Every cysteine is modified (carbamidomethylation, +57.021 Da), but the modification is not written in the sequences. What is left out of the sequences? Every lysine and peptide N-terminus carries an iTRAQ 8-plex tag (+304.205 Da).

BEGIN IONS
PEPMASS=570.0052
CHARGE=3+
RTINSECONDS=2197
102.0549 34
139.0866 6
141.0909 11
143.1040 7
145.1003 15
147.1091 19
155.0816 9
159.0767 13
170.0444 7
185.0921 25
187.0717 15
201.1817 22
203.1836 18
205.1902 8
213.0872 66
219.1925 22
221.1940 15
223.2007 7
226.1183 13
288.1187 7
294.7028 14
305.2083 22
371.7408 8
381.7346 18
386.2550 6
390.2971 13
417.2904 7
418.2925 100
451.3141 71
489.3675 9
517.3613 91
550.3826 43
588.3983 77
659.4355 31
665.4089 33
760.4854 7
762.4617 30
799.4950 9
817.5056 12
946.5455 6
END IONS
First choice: LVAATGEPDVK
Posterior probability: 99%
Other possibilities: nothing close
Modified residues: only the fixed ones; Calculated monoisotopic mass: 1707.0028 Da; Intensity explained: 77%; From protein: EPM2A interacting protein 1 (EPM2AIP1, A0A452DST6); Residues: 45-55; Organism: Capra hircus; Observed mass: 1706.994 Da; Order taken from the database: none
Annotation:
- 102.05: Imm-E
- 159.08: internal-TG
- 185.09: internal-PD-CO
- 187.07: internal-GE
- 213.09: internal-PD
- 288.12: internal-TGE
- 305.21: cleaved tag
- 381.73: y4++
- 390.30: a1
- 418.29: b1
- 451.31: y1
- 489.37: a2
- 517.36: b2
- 550.38: y2
- 588.40: b3
- 659.44: b4
- 665.41: y3
- 760.49: b5
- 762.46: y4
- 799.50: b6-H2O
- 817.51: b6
- 946.55: b7

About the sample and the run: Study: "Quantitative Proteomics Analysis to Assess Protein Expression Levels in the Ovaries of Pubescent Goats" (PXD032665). The analysed material came from Capra hircus. The sample: strain: Anhui white goat; material: ovary; itraq mix: prepubertal and pubertal ovaries. The peptides come from proteins digested with trypsin. The measurements were made on Q Exactive HF.